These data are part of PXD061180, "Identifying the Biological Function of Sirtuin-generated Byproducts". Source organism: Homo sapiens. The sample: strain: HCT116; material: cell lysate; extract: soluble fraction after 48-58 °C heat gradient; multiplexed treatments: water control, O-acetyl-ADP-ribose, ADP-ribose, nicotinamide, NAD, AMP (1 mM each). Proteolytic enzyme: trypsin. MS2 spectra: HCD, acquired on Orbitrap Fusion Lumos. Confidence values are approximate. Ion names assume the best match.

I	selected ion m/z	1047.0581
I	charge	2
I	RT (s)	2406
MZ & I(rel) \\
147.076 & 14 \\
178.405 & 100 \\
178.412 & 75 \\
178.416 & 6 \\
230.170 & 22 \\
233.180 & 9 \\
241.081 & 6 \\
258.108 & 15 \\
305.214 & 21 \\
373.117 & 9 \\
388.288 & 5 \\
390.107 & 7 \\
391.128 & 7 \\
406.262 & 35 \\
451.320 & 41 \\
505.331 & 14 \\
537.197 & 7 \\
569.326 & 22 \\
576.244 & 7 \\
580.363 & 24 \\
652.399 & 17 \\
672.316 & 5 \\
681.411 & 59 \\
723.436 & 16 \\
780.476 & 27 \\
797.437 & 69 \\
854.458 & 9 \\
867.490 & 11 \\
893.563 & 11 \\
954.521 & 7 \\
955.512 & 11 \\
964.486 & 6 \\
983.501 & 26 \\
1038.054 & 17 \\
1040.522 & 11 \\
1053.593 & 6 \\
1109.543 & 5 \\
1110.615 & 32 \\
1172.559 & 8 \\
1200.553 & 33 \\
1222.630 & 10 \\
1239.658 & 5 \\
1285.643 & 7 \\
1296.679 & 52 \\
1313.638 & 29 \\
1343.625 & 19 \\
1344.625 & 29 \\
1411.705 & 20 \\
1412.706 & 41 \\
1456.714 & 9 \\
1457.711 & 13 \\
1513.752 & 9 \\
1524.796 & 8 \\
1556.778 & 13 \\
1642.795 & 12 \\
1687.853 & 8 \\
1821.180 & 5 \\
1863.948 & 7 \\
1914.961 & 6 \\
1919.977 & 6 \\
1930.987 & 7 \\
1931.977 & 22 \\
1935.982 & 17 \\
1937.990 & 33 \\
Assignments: y1 +K(+304.21) 451.32, y2 +E 580.36, y3 +T 681.41, y4 +V 780.48, y5 +I 893.56, y6 +C(+57.02) 1053.59, y7 +G 1110.62, y8 +E 1239.66, y9 +G 1296.68, y10 +D 1411.71, y11 +L 1524.80, y12 +Y 1687.85, b1 +(+304.21)-T 406.26, b2 +Y 569.33, b4 +LD 797.44, b5 +G 854.46, b6 +E 983.50, b7 +G 1040.52, b8 +C(+57.02) 1200.55, b9 +I 1313.64, b10 +V 1412.71, b11 +T 1513.75, b12 +E 1642.80, y8-NH3 1222.63, a6 955.51, a8 1172.56, a9 1285.64, precursor-H2O++ 1038.05, cleaved tag 305.21
Proposed peptide: (+304.21)-TYLDGEGC(+57.02)IVTEK(+304.21), 99%
Calculated monoisotopic mass: 2092.1008 Da; Precursor error: +0.4 ppm; Cleavages seen: 12 of 12; From protein: DNA polymerase delta subunit 3 (POLD3, Q15054); Protein positions: 391-403; Precursor neutral mass: 2092.102 Da